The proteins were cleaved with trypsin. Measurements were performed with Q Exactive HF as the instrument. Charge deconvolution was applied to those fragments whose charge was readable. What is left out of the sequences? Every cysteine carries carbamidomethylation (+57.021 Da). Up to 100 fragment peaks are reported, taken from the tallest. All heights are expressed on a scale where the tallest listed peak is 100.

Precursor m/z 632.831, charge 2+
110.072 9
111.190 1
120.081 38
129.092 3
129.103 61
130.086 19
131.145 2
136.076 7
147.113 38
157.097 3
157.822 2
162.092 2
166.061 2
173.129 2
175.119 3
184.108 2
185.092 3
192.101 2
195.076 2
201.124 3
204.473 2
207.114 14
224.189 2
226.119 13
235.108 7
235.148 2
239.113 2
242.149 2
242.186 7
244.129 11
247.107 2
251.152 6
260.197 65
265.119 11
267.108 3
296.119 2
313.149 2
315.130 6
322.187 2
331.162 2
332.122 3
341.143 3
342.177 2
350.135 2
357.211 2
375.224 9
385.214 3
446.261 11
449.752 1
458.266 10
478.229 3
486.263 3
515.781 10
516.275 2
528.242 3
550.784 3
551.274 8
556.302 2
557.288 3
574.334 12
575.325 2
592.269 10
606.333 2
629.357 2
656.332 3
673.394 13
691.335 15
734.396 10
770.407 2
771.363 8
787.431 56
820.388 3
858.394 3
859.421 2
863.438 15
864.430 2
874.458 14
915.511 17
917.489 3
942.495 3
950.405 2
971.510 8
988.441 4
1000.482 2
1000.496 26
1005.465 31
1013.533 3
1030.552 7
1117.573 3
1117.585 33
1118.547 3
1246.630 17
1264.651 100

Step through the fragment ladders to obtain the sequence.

The neutral mass calculated from the precursor m/z 632.831 and charge 2+ is 1263.647 Da.

From the C-terminus, the y series, with water plus one proton (19.018) as its origin:
y1 147.113: +128.095 = K
y2 260.197: +113.084 = L/I
y3 375.224: +115.027 = D
y4 446.261: +71.037 = A
y6 673.394: +227.133 = a mass that would fit A + R, or L/I + N, or Q + V
y7 787.431: +114.037 = N
y9 1030.552: +243.121 = a mass that would fit D + K, or R + S
y10 1117.585: +87.033 = S
Delta mass, final y ion to intact peptide (MH+): 147.07 = F

b ladder from the N-terminus, baseline proton = 1.007:
b2 235.108: +234.101 = a mass that would fit A + Y, or F + S, or H + P
b3 350.135: +115.027 = D
b4 478.229: +128.094 = K
b5 592.269: +114.040 = N
b6 691.335: +99.066 = V
b? 1005.465: +314.130 = a mass that would fit Q + W
b? 1118.547: +113.082 = L/I
MH+ - H2O - last b ion: 128.10 = K

Given the precursor mass, the b ion at 691.335 and the y ion at 446.261 break bonds that are 128.07 apart: Q

Match = FSDKNVQADLK, mass (calc.) = 1263.646 Da. The mass differences alone cannot distinguish L from I.

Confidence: 0.99
Fragment matches: 147.113: y1; 260.197: y2; 375.224: y3; 446.261: y4; 673.394: y6; 787.431: y7; 458.266: y8^2; 1030.552: y9; 515.781: y9^2; 1117.585: y10; 235.108: b2; 350.135: b3; 478.229: b4; 592.269: b5; 691.335: b6; 1005.465: b9; 1118.547: b10; 129.103: y1-H2O; 130.086: y1-NH3; 242.186: y2-H2O; 357.211: y3-H2O; 557.288: y5-NH3; 770.407: y7-NH3; 385.214: y7-H2O^2; 449.752: y8-NH3^2; 1013.533: y9-NH3; 550.784: y10-NH3^2; 332.122: b3-H2O; 988.441: b9-NH3; 207.114: a2; 1264.651: p; 244.129: internal DK; 313.149: internal SDK-H2O; 315.130: internal QAD; 331.162: internal SDK; 342.177: internal NVQ; 120.081: Imm-F